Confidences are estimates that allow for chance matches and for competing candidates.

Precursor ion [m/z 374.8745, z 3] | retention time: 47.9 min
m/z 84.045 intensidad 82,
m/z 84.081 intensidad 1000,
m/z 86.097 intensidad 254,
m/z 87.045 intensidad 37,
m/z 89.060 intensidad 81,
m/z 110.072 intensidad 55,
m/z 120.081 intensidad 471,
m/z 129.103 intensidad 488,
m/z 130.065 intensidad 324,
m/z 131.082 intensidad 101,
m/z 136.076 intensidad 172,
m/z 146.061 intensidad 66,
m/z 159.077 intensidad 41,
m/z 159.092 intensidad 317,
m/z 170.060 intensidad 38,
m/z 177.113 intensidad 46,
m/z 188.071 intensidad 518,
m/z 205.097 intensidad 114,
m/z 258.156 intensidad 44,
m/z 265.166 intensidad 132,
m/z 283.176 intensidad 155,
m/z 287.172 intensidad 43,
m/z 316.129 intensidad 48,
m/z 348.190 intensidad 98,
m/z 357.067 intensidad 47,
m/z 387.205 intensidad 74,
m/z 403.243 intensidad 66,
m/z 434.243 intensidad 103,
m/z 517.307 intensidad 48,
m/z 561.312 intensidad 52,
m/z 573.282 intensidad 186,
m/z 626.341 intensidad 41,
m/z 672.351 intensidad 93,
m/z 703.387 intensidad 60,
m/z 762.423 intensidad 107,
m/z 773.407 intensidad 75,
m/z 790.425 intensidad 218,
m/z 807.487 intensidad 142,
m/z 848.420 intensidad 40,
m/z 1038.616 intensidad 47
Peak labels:
205.10 y1 +W
287.17 b3 +KSA
434.24 b4 +F
316.13 y2-NH3
573.28 y4-NH3
672.35 y5-NH3
258.16 b5-H2O++
403.24 int(FVR)
84.05 imm(Q-NH3)
84.08 imm(K-NH3)
120.08 imm(F)
159.09 imm(W)
Rank 1: KSAFVRTQW [highly likely]
Intensity explained: 42%
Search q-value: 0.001
Protein: Zinc fingers and homeoboxes protein 1 (ZHX1, Q9UKY1)
Organism: Homo sapiens
Precursor neutral mass: 1121.602 Da

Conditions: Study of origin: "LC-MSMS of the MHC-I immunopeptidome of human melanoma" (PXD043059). The sample was taken from Homo sapiens. Recorded for this sample: extract: MHC class I immunoprecipitated peptides. Protease: none. Instrument for these spectra: orbitrap.